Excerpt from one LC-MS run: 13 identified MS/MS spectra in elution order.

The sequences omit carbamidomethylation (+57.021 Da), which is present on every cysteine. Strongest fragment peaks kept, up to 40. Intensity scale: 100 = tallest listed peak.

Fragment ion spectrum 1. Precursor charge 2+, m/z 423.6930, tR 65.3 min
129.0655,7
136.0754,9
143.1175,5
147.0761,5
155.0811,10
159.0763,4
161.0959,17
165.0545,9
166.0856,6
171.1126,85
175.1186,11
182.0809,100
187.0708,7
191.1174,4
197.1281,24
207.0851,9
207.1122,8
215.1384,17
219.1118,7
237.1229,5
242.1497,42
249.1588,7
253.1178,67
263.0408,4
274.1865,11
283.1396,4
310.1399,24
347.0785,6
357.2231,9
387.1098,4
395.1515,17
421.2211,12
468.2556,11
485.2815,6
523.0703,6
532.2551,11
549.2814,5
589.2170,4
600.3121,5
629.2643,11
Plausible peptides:
1. (-17.03)-QADQM(+15.99)VR	0.90
PTMs: cyclisation to pyroglutamate on the N-terminus and oxidation on M5
Backbone bonds with an ion: 4 of 6
Measured neutral mass: 845.371 Da
Interpreted peaks:
129.0655,7 = none
136.0754,9 = none
143.1175,5 = none
147.0761,5 = none
155.0811,10 = a2
159.0763,4 = none
161.0959,17 = none
165.0545,9 = none
166.0856,6 = none
171.1126,85 = none
175.1186,11 = y1
182.0809,100 = none
187.0708,7 = none
191.1174,4 = none
197.1281,24 = none
207.0851,9 = none
207.1122,8 = none
215.1384,17 = none
219.1118,7 = none
237.1229,5 = none
242.1497,42 = none
249.1588,7 = none
253.1178,67 = none
263.0408,4 = none
274.1865,11 = y2
283.1396,4 = none
310.1399,24 = none
347.0785,6 = none
357.2231,9 = y3-CH4SO
387.1098,4 = none
395.1515,17 = none
421.2211,12 = y3
468.2556,11 = none
485.2815,6 = y4-CH4SO
523.0703,6 = none
532.2551,11 = y4-NH3
549.2814,5 = y4
589.2170,4 = none
600.3121,5 = y5-CH4SO
629.2643,11 = none

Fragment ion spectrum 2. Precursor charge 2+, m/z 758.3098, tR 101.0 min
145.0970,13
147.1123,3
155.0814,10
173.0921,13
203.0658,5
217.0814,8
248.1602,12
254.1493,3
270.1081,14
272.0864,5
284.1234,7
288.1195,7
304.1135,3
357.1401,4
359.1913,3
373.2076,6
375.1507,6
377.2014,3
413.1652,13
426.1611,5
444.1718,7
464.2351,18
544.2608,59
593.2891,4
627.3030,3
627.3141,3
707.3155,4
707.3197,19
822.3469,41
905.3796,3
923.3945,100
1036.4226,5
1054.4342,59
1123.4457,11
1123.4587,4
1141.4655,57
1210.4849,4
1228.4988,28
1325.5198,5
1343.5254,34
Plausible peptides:
1. ATDSSMTDNESETK	0.99
PTMs: none
Backbone bonds with an ion: 11 of 13
Measured neutral mass: 1514.605 Da
Interpreted peaks:
145.0970,13 = a2
147.1123,3 = y1
155.0814,10 = b2-H2O
173.0921,13 = b2
203.0658,5 = internal DS
217.0814,8 = internal TD
248.1602,12 = y2
254.1493,3 = none
270.1081,14 = b3-H2O
272.0864,5 = none
284.1234,7 = none
288.1195,7 = b3
304.1135,3 = internal TDS
357.1401,4 = b4-H2O
359.1913,3 = y3-H2O
373.2076,6 = none
375.1507,6 = b4
377.2014,3 = y3
413.1652,13 = none
426.1611,5 = none
444.1718,7 = b5-H2O
464.2351,18 = y4
544.2608,59 = none
593.2891,4 = none
627.3030,3 = none
627.3141,3 = none
707.3155,4 = none
707.3197,19 = y6
822.3469,41 = y7
905.3796,3 = y8-H2O
923.3945,100 = y8
1036.4226,5 = y9-H2O
1054.4342,59 = y9
1123.4457,11 = none
1123.4587,4 = y10-H2O
1141.4655,57 = y10
1210.4849,4 = y11-H2O
1228.4988,28 = y11
1325.5198,5 = y12-H2O
1343.5254,34 = y12

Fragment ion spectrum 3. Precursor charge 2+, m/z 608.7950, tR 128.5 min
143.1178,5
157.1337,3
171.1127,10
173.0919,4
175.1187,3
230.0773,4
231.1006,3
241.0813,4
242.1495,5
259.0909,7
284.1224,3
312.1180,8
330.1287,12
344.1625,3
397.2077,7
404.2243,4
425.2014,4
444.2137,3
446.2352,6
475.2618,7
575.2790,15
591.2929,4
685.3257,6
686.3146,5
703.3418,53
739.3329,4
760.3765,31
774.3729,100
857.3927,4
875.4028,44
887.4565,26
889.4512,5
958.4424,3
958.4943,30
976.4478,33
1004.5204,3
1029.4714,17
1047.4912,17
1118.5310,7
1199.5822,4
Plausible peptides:
1. EEAIAQEEAAR	0.85
2. EEALAQEEAAR	0.10
The sequence fits with Ile and with Leu.
PTMs: none
Backbone bonds with an ion: 7 of 10
Measured neutral mass: 1215.575 Da
Interpreted peaks, assuming the first:
143.1178,5 = none
157.1337,3 = none
171.1127,10 = none
173.0919,4 = none
175.1187,3 = y1
230.0773,4 = none
231.1006,3 = none
241.0813,4 = b2-H2O
242.1495,5 = none
259.0909,7 = b2
284.1224,3 = none
312.1180,8 = b3-H2O
330.1287,12 = b3
344.1625,3 = none
397.2077,7 = none
404.2243,4 = none
425.2014,4 = b4-H2O
444.2137,3 = none
446.2352,6 = y4
475.2618,7 = none
575.2790,15 = y5
591.2929,4 = none
685.3257,6 = y6-H2O
686.3146,5 = y6-NH3
703.3418,53 = y6
739.3329,4 = none
760.3765,31 = none
774.3729,100 = y7
857.3927,4 = none
875.4028,44 = none
887.4565,26 = y8
889.4512,5 = none
958.4424,3 = none
958.4943,30 = y9
976.4478,33 = none
1004.5204,3 = none
1029.4714,17 = none
1047.4912,17 = none
1118.5310,7 = none
1199.5822,4 = none

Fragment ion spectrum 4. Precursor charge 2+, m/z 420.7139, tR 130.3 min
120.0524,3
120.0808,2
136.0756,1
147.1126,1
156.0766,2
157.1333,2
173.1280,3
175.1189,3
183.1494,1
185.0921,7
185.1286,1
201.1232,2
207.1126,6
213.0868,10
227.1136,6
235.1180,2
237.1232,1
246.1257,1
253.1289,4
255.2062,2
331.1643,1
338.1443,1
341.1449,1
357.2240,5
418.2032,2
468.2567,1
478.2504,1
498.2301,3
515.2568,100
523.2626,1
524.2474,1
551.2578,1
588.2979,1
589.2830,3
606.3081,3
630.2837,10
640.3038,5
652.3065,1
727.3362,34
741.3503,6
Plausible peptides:
1. IPDPQDR	0.99
PTMs: none
Backbone bonds with an ion: 5 of 6
Measured neutral mass: 839.413 Da
Interpreted peaks:
120.0524,3 = none
120.0808,2 = none
136.0756,1 = none
147.1126,1 = none
156.0766,2 = none
157.1333,2 = none
173.1280,3 = none
175.1189,3 = y1
183.1494,1 = a2
185.0921,7 = internal PD-CO
185.1286,1 = none
201.1232,2 = none
207.1126,6 = none
213.0868,10 = internal PD
227.1136,6 = none
235.1180,2 = none
237.1232,1 = none
246.1257,1 = none
253.1289,4 = none
255.2062,2 = none
331.1643,1 = none
338.1443,1 = none
341.1449,1 = internal DPQ
357.2240,5 = none
418.2032,2 = y3
468.2567,1 = none
478.2504,1 = none
498.2301,3 = y4-NH3
515.2568,100 = y4
523.2626,1 = none
524.2474,1 = none
551.2578,1 = none
588.2979,1 = none
589.2830,3 = none
606.3081,3 = none
630.2837,10 = y5
640.3038,5 = none
652.3065,1 = none
727.3362,34 = y6
741.3503,6 = none

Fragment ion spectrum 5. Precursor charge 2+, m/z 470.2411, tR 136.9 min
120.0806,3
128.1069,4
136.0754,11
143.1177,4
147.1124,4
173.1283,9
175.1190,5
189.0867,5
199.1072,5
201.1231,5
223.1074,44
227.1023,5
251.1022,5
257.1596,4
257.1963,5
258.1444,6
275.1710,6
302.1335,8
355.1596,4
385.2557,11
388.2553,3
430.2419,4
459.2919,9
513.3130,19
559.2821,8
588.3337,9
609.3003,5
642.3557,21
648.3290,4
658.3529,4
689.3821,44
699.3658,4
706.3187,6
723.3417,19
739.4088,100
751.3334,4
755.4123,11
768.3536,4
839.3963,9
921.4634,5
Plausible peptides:
1. SYTEALQK	0.99
PTMs: none
Backbone bonds with an ion: 6 of 7
Measured neutral mass: 938.468 Da
Interpreted peaks:
120.0806,3 = none
128.1069,4 = none
136.0754,11 = imm(Y)
143.1177,4 = none
147.1124,4 = y1
173.1283,9 = none
175.1190,5 = none
189.0867,5 = none
199.1072,5 = none
201.1231,5 = none
223.1074,44 = a2
227.1023,5 = none
251.1022,5 = b2
257.1596,4 = y2-H2O
257.1963,5 = none
258.1444,6 = y2-NH3
275.1710,6 = y2
302.1335,8 = internal TEA
355.1596,4 = none
385.2557,11 = none
388.2553,3 = y3
430.2419,4 = none
459.2919,9 = y4
513.3130,19 = none
559.2821,8 = none
588.3337,9 = y5
609.3003,5 = none
642.3557,21 = none
648.3290,4 = none
658.3529,4 = none
689.3821,44 = y6
699.3658,4 = none
706.3187,6 = none
723.3417,19 = none
739.4088,100 = none
751.3334,4 = none
755.4123,11 = none
768.3536,4 = none
839.3963,9 = none
921.4634,5 = none

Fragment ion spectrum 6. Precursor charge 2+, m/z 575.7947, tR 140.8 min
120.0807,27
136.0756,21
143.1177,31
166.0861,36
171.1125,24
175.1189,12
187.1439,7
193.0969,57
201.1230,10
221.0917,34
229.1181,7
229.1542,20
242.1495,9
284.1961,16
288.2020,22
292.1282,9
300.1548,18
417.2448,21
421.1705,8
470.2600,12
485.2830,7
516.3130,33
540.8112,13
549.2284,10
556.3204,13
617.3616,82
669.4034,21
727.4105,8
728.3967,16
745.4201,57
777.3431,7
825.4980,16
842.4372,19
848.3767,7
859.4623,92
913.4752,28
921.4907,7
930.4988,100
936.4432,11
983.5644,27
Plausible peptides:
1. GYANQTVELR	0.99
PTMs: none
Backbone bonds with an ion: 8 of 9
Measured neutral mass: 1149.575 Da
Interpreted peaks:
120.0807,27 = none
136.0756,21 = imm(Y)
143.1177,31 = none
166.0861,36 = none
171.1125,24 = none
175.1189,12 = y1
187.1439,7 = none
193.0969,57 = a2
201.1230,10 = internal TV
221.0917,34 = b2
229.1181,7 = internal VE
229.1542,20 = none
242.1495,9 = none
284.1961,16 = none
288.2020,22 = y2
292.1282,9 = b3
300.1548,18 = none
417.2448,21 = y3
421.1705,8 = none
470.2600,12 = none
485.2830,7 = none
516.3130,33 = y4
540.8112,13 = none
549.2284,10 = none
556.3204,13 = none
617.3616,82 = y5
669.4034,21 = none
727.4105,8 = y6-H2O
728.3967,16 = y6-NH3
745.4201,57 = y6
777.3431,7 = none
825.4980,16 = none
842.4372,19 = y7-NH3
848.3767,7 = none
859.4623,92 = y7
913.4752,28 = y8-NH3
921.4907,7 = none
930.4988,100 = y8
936.4432,11 = none
983.5644,27 = none

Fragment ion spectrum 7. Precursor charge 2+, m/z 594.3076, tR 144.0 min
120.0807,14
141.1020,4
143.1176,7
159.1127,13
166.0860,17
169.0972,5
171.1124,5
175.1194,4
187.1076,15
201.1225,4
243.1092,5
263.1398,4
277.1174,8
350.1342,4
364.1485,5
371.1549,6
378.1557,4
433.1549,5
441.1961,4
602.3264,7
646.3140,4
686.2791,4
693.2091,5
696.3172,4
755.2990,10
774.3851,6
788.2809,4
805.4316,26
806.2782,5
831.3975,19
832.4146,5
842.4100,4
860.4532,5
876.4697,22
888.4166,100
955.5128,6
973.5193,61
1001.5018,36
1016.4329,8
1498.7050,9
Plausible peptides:
1. VDPASDIETIK	0.90
PTMs: none
Backbone bonds with an ion: 3 of 10
Measured neutral mass: 1186.601 Da
Interpreted peaks:
120.0807,14 = none
141.1020,4 = none
143.1176,7 = none
159.1127,13 = none
166.0860,17 = none
169.0972,5 = none
171.1124,5 = none
175.1194,4 = none
187.1076,15 = a2
201.1225,4 = none
243.1092,5 = none
263.1398,4 = none
277.1174,8 = none
350.1342,4 = none
364.1485,5 = none
371.1549,6 = internal DPAS
378.1557,4 = none
433.1549,5 = none
441.1961,4 = none
602.3264,7 = none
646.3140,4 = none
686.2791,4 = none
693.2091,5 = none
696.3172,4 = none
755.2990,10 = none
774.3851,6 = none
788.2809,4 = none
805.4316,26 = y7
806.2782,5 = none
831.3975,19 = none
832.4146,5 = none
842.4100,4 = none
860.4532,5 = none
876.4697,22 = y8
888.4166,100 = none
955.5128,6 = y9-H2O
973.5193,61 = y9
1001.5018,36 = none
1016.4329,8 = none
1498.7050,9 = none

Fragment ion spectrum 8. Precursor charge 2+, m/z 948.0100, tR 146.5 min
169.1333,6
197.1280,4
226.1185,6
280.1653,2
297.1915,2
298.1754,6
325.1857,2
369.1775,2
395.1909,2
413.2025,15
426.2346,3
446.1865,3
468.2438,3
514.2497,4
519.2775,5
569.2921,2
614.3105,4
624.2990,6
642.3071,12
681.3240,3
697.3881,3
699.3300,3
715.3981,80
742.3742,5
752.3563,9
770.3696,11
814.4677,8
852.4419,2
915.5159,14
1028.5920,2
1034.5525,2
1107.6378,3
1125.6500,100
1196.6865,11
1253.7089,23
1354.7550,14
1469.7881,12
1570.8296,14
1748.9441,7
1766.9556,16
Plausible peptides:
1. GAPVTDTGAPITVPVGDVTK	0.99
PTMs: none
Backbone bonds with an ion: 13 of 19
Measured neutral mass: 1894.005 Da
Interpreted peaks:
169.1333,6 = internal PV-CO
197.1280,4 = internal PV
226.1185,6 = b3
280.1653,2 = internal PVT-H2O
297.1915,2 = a4
298.1754,6 = internal PVT
325.1857,2 = b4
369.1775,2 = internal PVGD
395.1909,2 = none
413.2025,15 = internal PVTD
426.2346,3 = b5
446.1865,3 = none
468.2438,3 = internal PVGDV
514.2497,4 = internal PVTDT
519.2775,5 = y5
569.2921,2 = internal PVGDVT
614.3105,4 = a7
624.2990,6 = b7-H2O
642.3071,12 = b7
681.3240,3 = b8-H2O
697.3881,3 = y7-H2O
699.3300,3 = b8
715.3981,80 = y7
742.3742,5 = a9
752.3563,9 = b9-H2O
770.3696,11 = b9
814.4677,8 = y8
852.4419,2 = none
915.5159,14 = y9
1028.5920,2 = y10
1034.5525,2 = none
1107.6378,3 = y11-H2O
1125.6500,100 = y11
1196.6865,11 = y12
1253.7089,23 = y13
1354.7550,14 = y14
1469.7881,12 = y15
1570.8296,14 = y16
1748.9441,7 = y18-H2O
1766.9556,16 = y18

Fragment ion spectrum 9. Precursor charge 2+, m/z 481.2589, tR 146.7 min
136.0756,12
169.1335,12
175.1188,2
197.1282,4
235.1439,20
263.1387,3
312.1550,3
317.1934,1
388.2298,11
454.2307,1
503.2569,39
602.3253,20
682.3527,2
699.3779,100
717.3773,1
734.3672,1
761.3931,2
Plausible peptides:
1. YVPVDAAAR	0.99
PTMs: none
Backbone bonds with an ion: 6 of 8
Measured neutral mass: 960.503 Da
Interpreted peaks:
136.0756,12 = imm(Y)
169.1335,12 = internal VP-CO
175.1188,2 = y1
197.1282,4 = internal VP
235.1439,20 = a2
263.1387,3 = b2
312.1550,3 = internal PVD
317.1934,1 = y3
388.2298,11 = y4
454.2307,1 = internal PVDAA
503.2569,39 = y5
602.3253,20 = y6
682.3527,2 = y7-NH3
699.3779,100 = y7
717.3773,1 = none
734.3672,1 = none
761.3931,2 = none

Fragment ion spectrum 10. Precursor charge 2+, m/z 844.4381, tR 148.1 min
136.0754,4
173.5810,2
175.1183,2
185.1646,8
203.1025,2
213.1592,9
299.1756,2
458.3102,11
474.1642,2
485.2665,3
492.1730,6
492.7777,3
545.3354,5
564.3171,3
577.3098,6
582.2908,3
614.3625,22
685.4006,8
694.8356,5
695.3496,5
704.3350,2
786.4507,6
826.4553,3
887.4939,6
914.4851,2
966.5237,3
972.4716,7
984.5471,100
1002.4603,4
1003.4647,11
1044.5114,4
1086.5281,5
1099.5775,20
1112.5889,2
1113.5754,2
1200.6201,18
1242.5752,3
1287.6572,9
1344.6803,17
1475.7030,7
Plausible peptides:
1. VLMGSTDPTTAPAGTIR	0.99
PTMs: none
Backbone bonds with an ion: 11 of 16
Measured neutral mass: 1686.862 Da
Interpreted peaks:
136.0754,4 = none
173.5810,2 = none
175.1183,2 = y1
185.1646,8 = a2
203.1025,2 = internal TT
213.1592,9 = b2
299.1756,2 = none
458.3102,11 = none
474.1642,2 = none
485.2665,3 = none
492.1730,6 = none
492.7777,3 = y10^2
545.3354,5 = none
564.3171,3 = none
577.3098,6 = none
582.2908,3 = none
614.3625,22 = y6
685.4006,8 = y7
694.8356,5 = none
695.3496,5 = none
704.3350,2 = b7
786.4507,6 = y8
826.4553,3 = none
887.4939,6 = y9
914.4851,2 = none
966.5237,3 = y10-H2O
972.4716,7 = none
984.5471,100 = y10
1002.4603,4 = none
1003.4647,11 = b10
1044.5114,4 = none
1086.5281,5 = none
1099.5775,20 = y11
1112.5889,2 = none
1113.5754,2 = none
1200.6201,18 = y12
1242.5752,3 = none
1287.6572,9 = y13
1344.6803,17 = y14
1475.7030,7 = y15

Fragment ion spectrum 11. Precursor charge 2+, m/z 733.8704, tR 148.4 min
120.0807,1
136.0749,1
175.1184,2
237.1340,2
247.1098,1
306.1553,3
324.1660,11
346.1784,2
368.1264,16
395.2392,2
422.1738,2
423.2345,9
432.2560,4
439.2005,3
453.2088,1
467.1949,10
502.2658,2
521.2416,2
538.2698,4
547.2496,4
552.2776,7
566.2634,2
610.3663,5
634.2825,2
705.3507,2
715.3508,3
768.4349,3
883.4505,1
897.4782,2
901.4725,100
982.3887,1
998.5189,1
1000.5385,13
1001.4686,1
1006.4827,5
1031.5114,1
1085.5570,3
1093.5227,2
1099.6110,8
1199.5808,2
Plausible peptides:
1. GYM(+15.99)VVPVTGDSVAR	0.90
PTMs: oxidation on M3
Backbone bonds with an ion: 6 of 13
Measured neutral mass: 1465.726 Da
Interpreted peaks:
120.0807,1 = none
136.0749,1 = imm(Y)
175.1184,2 = y1
237.1340,2 = none
247.1098,1 = internal M(+15.99)V
306.1553,3 = none
324.1660,11 = none
346.1784,2 = internal M(+15.99)VV
368.1264,16 = b3
395.2392,2 = none
422.1738,2 = none
423.2345,9 = none
432.2560,4 = y4
439.2005,3 = a4
453.2088,1 = none
467.1949,10 = b4
502.2658,2 = b5-CH4SO
521.2416,2 = none
538.2698,4 = a5
547.2496,4 = none
552.2776,7 = none
566.2634,2 = b5
610.3663,5 = none
634.2825,2 = none
705.3507,2 = y7
715.3508,3 = none
768.4349,3 = none
883.4505,1 = none
897.4782,2 = none
901.4725,100 = y9
982.3887,1 = none
998.5189,1 = none
1000.5385,13 = y10
1001.4686,1 = none
1006.4827,5 = none
1031.5114,1 = none
1085.5570,3 = none
1093.5227,2 = none
1099.6110,8 = y11
1199.5808,2 = none

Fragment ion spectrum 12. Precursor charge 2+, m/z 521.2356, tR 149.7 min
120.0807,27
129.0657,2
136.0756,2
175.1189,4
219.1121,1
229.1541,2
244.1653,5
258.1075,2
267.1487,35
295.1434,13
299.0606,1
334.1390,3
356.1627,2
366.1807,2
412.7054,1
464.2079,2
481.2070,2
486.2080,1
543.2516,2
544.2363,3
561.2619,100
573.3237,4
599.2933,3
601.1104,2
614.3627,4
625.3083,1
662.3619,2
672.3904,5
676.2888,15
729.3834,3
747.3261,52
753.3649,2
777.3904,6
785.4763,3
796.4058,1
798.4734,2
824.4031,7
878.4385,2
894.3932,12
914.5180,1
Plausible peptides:
1. FFADPSSDR	0.99
PTMs: none
Backbone bonds with an ion: 6 of 8
Measured neutral mass: 1040.457 Da
Interpreted peaks:
120.0807,27 = imm(F)
129.0657,2 = none
136.0756,2 = none
175.1189,4 = y1
219.1121,1 = internal FA
229.1541,2 = none
244.1653,5 = none
258.1075,2 = none
267.1487,35 = a2
295.1434,13 = b2
299.0606,1 = none
334.1390,3 = internal FAD
356.1627,2 = none
366.1807,2 = b3
412.7054,1 = none
464.2079,2 = y4
481.2070,2 = b4
486.2080,1 = none
543.2516,2 = y5-H2O
544.2363,3 = y5-NH3
561.2619,100 = y5
573.3237,4 = none
599.2933,3 = none
601.1104,2 = none
614.3627,4 = none
625.3083,1 = none
662.3619,2 = none
672.3904,5 = none
676.2888,15 = y6
729.3834,3 = none
747.3261,52 = y7
753.3649,2 = none
777.3904,6 = none
785.4763,3 = none
796.4058,1 = none
798.4734,2 = none
824.4031,7 = none
878.4385,2 = none
894.3932,12 = y8
914.5180,1 = none

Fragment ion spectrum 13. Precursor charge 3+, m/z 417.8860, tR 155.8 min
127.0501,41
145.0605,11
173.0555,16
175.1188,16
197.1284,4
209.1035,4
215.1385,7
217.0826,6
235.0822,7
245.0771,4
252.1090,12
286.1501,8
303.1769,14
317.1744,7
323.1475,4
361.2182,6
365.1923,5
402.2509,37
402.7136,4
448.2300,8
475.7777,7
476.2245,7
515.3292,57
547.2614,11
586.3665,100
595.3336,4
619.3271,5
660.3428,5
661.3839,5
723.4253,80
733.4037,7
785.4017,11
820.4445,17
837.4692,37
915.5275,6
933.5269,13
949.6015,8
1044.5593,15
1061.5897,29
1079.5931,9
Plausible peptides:
1. GDELNHAIVQR	0.99
PTMs: none
Backbone bonds with an ion: 8 of 10
Measured neutral mass: 1250.636 Da
Interpreted peaks:
127.0501,41 = none
145.0605,11 = a2
173.0555,16 = b2
175.1188,16 = y1
197.1284,4 = none
209.1035,4 = internal HA
215.1385,7 = none
217.0826,6 = internal DE-CO
235.0822,7 = none
245.0771,4 = internal DE
252.1090,12 = internal NH
286.1501,8 = y2-NH3
303.1769,14 = y2
317.1744,7 = none
323.1475,4 = internal NHA
361.2182,6 = none
365.1923,5 = internal LNH
402.2509,37 = none
402.7136,4 = none
448.2300,8 = none
475.7777,7 = y8^2
476.2245,7 = none
515.3292,57 = y4
547.2614,11 = none
586.3665,100 = y5
595.3336,4 = none
619.3271,5 = none
660.3428,5 = none
661.3839,5 = none
723.4253,80 = y6
733.4037,7 = none
785.4017,11 = none
820.4445,17 = y7-NH3
837.4692,37 = y7
915.5275,6 = none
933.5269,13 = y8-NH3
949.6015,8 = none
1044.5593,15 = none
1061.5897,29 = y9-H2O
1079.5931,9 = y9

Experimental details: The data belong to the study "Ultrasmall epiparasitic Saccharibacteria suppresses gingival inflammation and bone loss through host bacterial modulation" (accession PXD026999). Source species: Schaalia odontolytica. The study asks how association with the ultrasmall epibiont Saccharibacteria (TM7) changes its host bacterium Schaalia odontolytica XH001 and its ability to induce periodontal inflammation. Cell wall proteomes of XH001 cultures with and without the TM7 epibiont (5 biological replicates each) were compared by nanoLC-MS/MS. The sample: material: cell wall; medium: brain heart infusion (BHI) broth; time: 24 h growth; extract: mutanolysin-released cell wall proteins. The digest was prepared with trypsin. The measurements were made on Orbitrap Fusion.